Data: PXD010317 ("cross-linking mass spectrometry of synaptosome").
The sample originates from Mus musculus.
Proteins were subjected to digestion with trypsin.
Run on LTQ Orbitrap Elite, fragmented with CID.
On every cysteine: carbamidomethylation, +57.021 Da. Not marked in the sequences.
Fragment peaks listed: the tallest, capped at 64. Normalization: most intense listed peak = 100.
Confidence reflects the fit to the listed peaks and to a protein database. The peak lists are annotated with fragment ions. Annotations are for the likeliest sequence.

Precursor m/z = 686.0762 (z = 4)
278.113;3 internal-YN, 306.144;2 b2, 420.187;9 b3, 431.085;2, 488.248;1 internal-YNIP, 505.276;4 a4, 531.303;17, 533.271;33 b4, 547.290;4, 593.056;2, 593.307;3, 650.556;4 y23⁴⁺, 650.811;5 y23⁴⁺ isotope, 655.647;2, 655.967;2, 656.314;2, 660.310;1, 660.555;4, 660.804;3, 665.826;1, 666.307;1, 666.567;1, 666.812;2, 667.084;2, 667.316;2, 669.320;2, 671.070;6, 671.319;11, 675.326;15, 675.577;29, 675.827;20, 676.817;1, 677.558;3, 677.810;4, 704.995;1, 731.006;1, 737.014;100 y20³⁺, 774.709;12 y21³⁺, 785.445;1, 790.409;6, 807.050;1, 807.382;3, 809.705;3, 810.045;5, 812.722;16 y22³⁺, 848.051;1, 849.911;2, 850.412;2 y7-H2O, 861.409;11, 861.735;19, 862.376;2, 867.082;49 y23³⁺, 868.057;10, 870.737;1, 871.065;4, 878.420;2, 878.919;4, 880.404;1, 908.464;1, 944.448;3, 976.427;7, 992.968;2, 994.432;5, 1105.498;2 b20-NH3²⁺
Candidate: (+43.01)-VYNIPLENYASGSDHLGSHERPDK
Match confidence: 0.30
Could also be: something unlisted, 0.70
Measured neutral mass: 2740.276 Da